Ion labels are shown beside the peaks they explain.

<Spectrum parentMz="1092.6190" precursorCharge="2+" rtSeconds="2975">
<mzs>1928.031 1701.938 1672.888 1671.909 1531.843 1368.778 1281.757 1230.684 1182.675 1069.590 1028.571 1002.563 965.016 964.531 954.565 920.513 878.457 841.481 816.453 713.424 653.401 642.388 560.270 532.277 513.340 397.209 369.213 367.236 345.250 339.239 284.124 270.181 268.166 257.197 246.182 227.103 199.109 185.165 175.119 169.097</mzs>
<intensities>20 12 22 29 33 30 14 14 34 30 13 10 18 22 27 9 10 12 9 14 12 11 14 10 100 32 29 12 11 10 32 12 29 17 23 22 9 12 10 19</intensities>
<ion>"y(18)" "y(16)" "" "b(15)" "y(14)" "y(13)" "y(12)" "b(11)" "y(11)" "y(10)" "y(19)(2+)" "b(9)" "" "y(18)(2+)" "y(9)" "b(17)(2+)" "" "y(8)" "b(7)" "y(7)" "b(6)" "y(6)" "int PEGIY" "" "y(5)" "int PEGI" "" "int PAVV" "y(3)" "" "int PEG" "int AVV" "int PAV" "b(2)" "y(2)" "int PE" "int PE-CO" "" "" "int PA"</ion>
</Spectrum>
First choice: KKPEGIYSVIDLQAEPAVVK
Probability correct: 99%
Modifications: none; Mass error: +1.5 ppm; Intensity explained: 85%; Cleavages seen: 15 of 19; Taxon: Streptomyces peucetius; Observed mass: 2183.223 Da

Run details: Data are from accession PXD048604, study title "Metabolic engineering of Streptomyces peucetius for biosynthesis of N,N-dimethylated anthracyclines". This sample is of Streptomyces peucetius subsp. caesius origin. For digestion, trypsin was used. Spectra were acquired by HCD fragmentation; the instrument was Q Exactive HF.